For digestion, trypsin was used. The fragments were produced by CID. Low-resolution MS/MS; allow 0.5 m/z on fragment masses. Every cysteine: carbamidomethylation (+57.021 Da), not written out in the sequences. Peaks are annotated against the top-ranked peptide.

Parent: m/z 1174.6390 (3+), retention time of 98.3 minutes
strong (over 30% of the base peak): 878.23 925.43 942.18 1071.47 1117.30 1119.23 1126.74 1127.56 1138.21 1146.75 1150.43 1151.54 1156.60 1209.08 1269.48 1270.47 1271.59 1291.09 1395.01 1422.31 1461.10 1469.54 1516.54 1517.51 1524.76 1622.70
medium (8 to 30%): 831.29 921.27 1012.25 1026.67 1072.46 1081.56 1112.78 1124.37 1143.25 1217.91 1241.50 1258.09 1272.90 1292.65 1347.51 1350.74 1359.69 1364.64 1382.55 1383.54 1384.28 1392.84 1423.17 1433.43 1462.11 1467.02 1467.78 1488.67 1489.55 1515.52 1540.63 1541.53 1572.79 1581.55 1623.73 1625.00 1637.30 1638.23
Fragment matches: 1126.74 b21^2; 1469.54 y12; 1269.48 y10; 1422.31 b26^2; 878.23 b16^2; 1270.47 y10+i; 1515.52 y26^2; 1383.54 y11+i; 1026.67 b19^2; 1382.55 y11; 1637.30 b29^2; 1540.63 y13; 1541.53 y13+i; 1081.56 y8
Plausible peptides:
1. IIAPPERKYSVWIGGSILASLSTFQQMWITK isolated at M+1 (about even, 40%)
Observed mass: 3520.895 Da (M+1 peak)